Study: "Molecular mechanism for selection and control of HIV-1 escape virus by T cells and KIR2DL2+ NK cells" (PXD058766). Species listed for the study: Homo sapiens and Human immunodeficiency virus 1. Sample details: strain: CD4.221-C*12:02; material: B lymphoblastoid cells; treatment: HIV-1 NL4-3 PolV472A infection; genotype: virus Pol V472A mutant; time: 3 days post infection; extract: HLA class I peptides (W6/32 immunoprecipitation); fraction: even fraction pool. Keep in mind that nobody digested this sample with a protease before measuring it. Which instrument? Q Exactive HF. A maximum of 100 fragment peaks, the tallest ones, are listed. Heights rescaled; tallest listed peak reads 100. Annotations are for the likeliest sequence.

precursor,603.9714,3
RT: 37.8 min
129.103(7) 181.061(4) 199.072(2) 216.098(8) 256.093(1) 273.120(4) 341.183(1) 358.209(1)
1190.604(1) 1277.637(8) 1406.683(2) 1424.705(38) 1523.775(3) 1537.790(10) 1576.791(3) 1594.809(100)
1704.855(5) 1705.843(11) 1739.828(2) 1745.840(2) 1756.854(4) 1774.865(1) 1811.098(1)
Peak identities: 1190.604: y11; 1277.637: y12; 1424.705: y13; 1537.790: y14; 1594.809: y15; 216.098: b2; 273.120: b3; 1406.683: y13-H2O; 1576.791: y15-H2O; 1704.855: y16-H2O; 1705.843: y16-NH3; 199.072: b2-NH3; 256.093: b3-NH3
Candidate: SQGIFSSRTFHRAASSA
Est. probability: 90%
Mods: none | Formula: C77H120N26O25 | Calculated monoisotopic mass: 1808.8918 Da | Cleavages seen: 5 of 16 | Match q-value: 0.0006 | From protein: Secretory carrier-associated membrane protein 2 (SCAMP2, O15127) | Precursor neutral mass: 1808.892 Da